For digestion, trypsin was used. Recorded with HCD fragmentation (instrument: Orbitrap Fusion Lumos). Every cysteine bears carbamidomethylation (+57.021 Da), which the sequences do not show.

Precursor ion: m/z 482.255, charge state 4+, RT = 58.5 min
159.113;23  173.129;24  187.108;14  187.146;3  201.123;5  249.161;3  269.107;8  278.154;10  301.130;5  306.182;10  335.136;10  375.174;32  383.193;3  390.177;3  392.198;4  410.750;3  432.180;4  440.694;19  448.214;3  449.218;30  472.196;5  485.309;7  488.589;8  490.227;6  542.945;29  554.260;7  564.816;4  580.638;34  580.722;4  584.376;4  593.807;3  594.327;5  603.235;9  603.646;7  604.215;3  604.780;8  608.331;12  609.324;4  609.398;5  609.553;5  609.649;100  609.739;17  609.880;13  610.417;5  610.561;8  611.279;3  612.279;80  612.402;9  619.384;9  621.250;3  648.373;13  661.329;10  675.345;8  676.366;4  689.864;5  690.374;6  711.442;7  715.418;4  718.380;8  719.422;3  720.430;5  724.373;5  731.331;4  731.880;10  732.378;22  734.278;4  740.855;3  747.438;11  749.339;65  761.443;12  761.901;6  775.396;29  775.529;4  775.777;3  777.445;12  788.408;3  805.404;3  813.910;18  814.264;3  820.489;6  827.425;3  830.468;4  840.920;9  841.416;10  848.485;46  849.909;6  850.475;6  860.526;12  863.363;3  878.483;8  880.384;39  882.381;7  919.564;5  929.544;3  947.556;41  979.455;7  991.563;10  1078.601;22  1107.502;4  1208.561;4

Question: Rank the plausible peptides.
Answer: VSIYK(me)LTGAVMHYGNMK
Posterior probability: 0.90

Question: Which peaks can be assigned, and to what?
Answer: a2 = 159.113, SI-CO internal = 173.129, b2 = 187.108, SI internal = 201.123, MH internal = 269.107, y2 = 278.154, HY internal = 301.130, YK(me) internal = 306.182, YGN internal = 335.136, y6++ = 375.174, y3 = 392.198, y7-NH3++ = 432.180, y7++ = 440.694, y4 = 449.218, HYGN internal = 472.196, y13+++ = 488.589, y8++ = 490.227, y14+++ = 542.945, y10++ = 554.260, y15+++ = 580.638, y11++ = 604.780, y16+++ = 609.649, y5 = 612.279, y12++ = 661.329, y13++ = 732.378, y6 = 749.339, y14-NH3++ = 805.404, y14++ = 813.910, y7-NH3 = 863.363, y7 = 880.384, a9 = 919.564, b9-H2O = 929.544, b9 = 947.556, y8 = 979.455, y10 = 1107.502, y11 = 1208.561

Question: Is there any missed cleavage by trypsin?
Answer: It has none.

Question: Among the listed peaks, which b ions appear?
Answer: b2 and b9.

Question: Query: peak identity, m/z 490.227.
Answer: The ion observed at m/z 490.227 is y8++. It represents the last 8 residues (VMHYGNMK), charge 2+.

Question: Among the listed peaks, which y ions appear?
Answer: y2, y3, y4, y5, y6, y7, y8, y10, y11, y12, y13, y14, y15 and y16.